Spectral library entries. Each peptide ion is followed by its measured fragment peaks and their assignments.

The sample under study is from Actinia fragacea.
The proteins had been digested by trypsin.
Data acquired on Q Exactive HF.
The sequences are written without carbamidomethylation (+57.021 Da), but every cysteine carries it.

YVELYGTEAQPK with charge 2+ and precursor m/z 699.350
102.055   564 = immonium E, 107.286   372, 109.880   327, 110.071   493, 120.081   446, 121.727   266, 127.239   296, 129.102   727 = y1-H2O
136.075   7509 = immonium Y, 147.112   500 = y1, 161.782   283, 167.103   283, 173.811   328, 174.247   316, 175.119   521, 181.580   309
187.842   339, 197.128   455, 201.122   363 = int(VE-CO), 215.138   714 = int(EL-CO), 225.121   345 = int(EL-H2O), 226.154   360 = y2-H2O, 229.117   878 = int(VE), 235.143   9999 = a2
243.133   610 = int(EL), 244.164   2281 = y2, 263.138   5790 = b2, 277.153   563 = int(LY), 285.533   353, 288.117   398 = int(GTE), 303.793   394, 342.201   517 = int(VEL)
354.211   519 = y3-H2O, 355.196   953 = y3-NH3, 359.153   601 = int(GTEA), 372.221   411 = y3, 392.180   3930 = b3, 394.150   388, 443.259   983 = y4, 451.007   373
475.008   341, 505.264   721 = b4, 522.216   484, 640.322   355, 650.275   975, 673.347   500 = y6, 728.329   396, 730.370   4314 = y7
740.530   396, 763.354   528, 876.404   378 = y8-NH3, 893.432   4812 = y8, 973.468   417, 1006.518   1875 = y9, 1117.551   466 = y10-H2O, 1118.545   501 = y10-H2O 13C
1135.556   2817 = y10, 1212.914   345
Probability correct: 0.99

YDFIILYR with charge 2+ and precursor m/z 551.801
103.054   154, 107.149   155, 108.572   147, 110.071   184, 115.015   136, 115.086   149, 116.070   136, 119.049   642
120.080   6835 = immonium F, 129.102   157, 136.075   9999 = immonium Y, 137.073   136, 141.065   162, 147.043   234, 150.058   142, 158.092   376 = y1-NH3
159.076   157, 159.091   234, 161.407   168, 175.118   2208 = y1, 182.001   154, 187.071   212, 199.180   300 = int(II-CO), 207.112   620
227.174   518 = int(II), 233.091   1882, 233.164   2069 = int(FI-CO), 235.106   222 = int(DF-CO), 240.239   150, 249.159   328 = int(LY-CO), 251.101   2871 = a2, 261.158   695 = int(FI)
263.102   422 = int(DF), 277.153   318 = int(LY), 279.096   5165 = b2, 315.616   150, 321.154   1160 = y2-NH3, 326.181   250, 338.180   1125 = y2, 374.242   637 = int(FII)
376.184   405 = int(DFI), 380.159   257, 426.164   2287 = b3, 434.238   593 = y3-NH3, 451.264   2878 = y3, 480.218   166, 483.057   150, 489.269   271 = int(DFII)
493.243   369, 511.250   234, 547.322   216 = y4-NH3, 564.347   9291 = y4, 656.312   381, 677.430   5058 = y5, 727.865   196, 803.377   345
824.498   6362 = y6, 939.525   4016 = y7, 943.556   173
Probability correct: 0.99

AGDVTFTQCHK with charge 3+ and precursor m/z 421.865
101.071   2301 = a2, 102.055   1367, 104.053   733, 110.071   3249 = immonium H, 114.091   970, 120.080   5468 = immonium F, 129.065   2585 = b2, 129.102   9403 = y1-H2O
130.086   1517 = y1-NH3, 136.075   1953, 147.112   4155 = y1, 151.267   706, 159.112   9999, 173.128   1171, 175.118   1440, 177.101   656
187.107   4502, 195.087   669, 197.128   986, 199.071   774, 201.122   3484, 205.097   788, 210.925   2766, 215.102   802
221.128   2243, 224.329   666, 229.117   1100, 244.092   1424 = b3, 249.122   814, 259.008   766, 266.123   1715, 273.862   669
275.172   831, 276.132   1003, 284.171   1283 = y2, 305.134   731, 307.678   1205, 323.145   1359, 373.171   882 = int(GDVT), 394.218   2168
395.216   1033, 402.245   1206, 410.690   1033 = y6++, 412.679   767, 444.201   2143, 452.210   689 = y7-H2O++, 461.213   1871 = y7++, 517.299   742
529.767   1905, 531.286   1614, 538.769   1302, 543.329   781, 547.354   702, 554.248   743 = y4-H2O, 572.258   1359 = y4, 614.347   2115
659.344   1306, 660.326   3557, 670.620   745, 673.305   5039 = y5, 788.421   1249, 820.369   2357, 903.409   735 = y7-H2O, 921.423   3466 = y7
Probability correct: 0.99

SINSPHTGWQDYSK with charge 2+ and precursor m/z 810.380
110.071   2249 = immonium H, 119.436   912, 129.102   4297 = y1-H2O, 130.086   1671 = y1-NH3, 133.834   823, 136.075   3320 = immonium Y, 147.112   4384 = y1, 152.057   1034
156.735   920, 159.190   929, 162.525   859, 172.830   946, 173.128   9999 = a2, 174.087   1049 = int(NS-CO), 201.123   4601 = b2, 202.082   3724 = int(NS)
209.139   1924, 216.134   1097 = y2-H2O, 234.145   6555 = y2, 235.119   2360 = int(PH), 244.129   3573, 272.748   908, 315.166   2515 = b3, 329.834   1036
397.207   4185 = y3, 512.233   2736 = y4, 552.245   1144 = y9-H2O++, 561.251   3317 = y9++, 600.773   3040 = y10-H2O++, 609.779   5129 = y10++, 640.292   1230 = y5, 653.294   1582 = y11++
697.323   2067, 701.811   1423, 710.315   3507 = y12++, 737.353   945 = b7, 772.341   1566, 782.447   3018, 801.366   3287 = precursor-H2O++, 801.855   2081 = precursor-NH3++
822.347   1747, 823.336   1269, 883.392   5012 = y7, 893.935   1062, 907.306   1053, 918.243   1389, 922.387   1732, 923.389   1998
984.437   3836 = y8, 1072.445   1185, 1108.512   1404 = b10, 1121.502   2231 = y9, 1193.553   1527, 1200.535   1939 = y10-H2O, 1218.551   8093 = y10, 1223.544   1949 = b11
1305.581   1124 = y11, 1306.585   1374 = y11 13C, 1358.631   1116, 1419.627   2572 = y12
Probability correct: 0.90

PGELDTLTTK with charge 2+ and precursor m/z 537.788
101.071   1594, 101.336   969, 102.055   2990 = immonium E, 110.071   6943, 120.081   4633, 127.086   1888 = a2, 129.097   1184, 129.102   7997 = y1-H2O
130.086   2189 = y1-NH3, 136.075   9999, 147.112   5146 = y1, 155.081   6083 = b2, 165.355   987, 173.128   1708, 175.118   3010, 187.071   999
187.143   3220, 197.127   2126, 198.086   1025, 199.180   1411, 201.122   2558, 215.138   5444, 217.082   1312, 219.111   1092
219.148   1902, 233.090   1059, 235.118   2137, 237.133   1199, 240.098   1178, 243.133   2461, 246.181   1019, 248.159   2186 = y2
279.095   1049, 284.123   4438 = b3, 285.131   1018, 299.060   1750, 300.060   1996, 302.149   2666, 320.158   1609, 330.165   1080 = int(LDT)
338.041   972, 349.206   2993 = y3, 372.223   1899, 376.189   2218, 377.333   951, 397.208   1074 = b4, 420.224   1127, 432.729   1009
443.740   1516, 462.289   1240 = y4, 480.658   1198, 497.371   974, 563.337   1979 = y5, 595.269   1029 = b6-H2O, 600.578   1108, 678.360   2235 = y6
708.345   1261 = b7-H2O, 724.355   1105, 791.444   3444 = y7, 847.398   1032, 875.393   1399, 920.486   1691 = y8, 959.502   1008 = y9-H2O, 977.508   8979 = y9
Probability correct: 0.99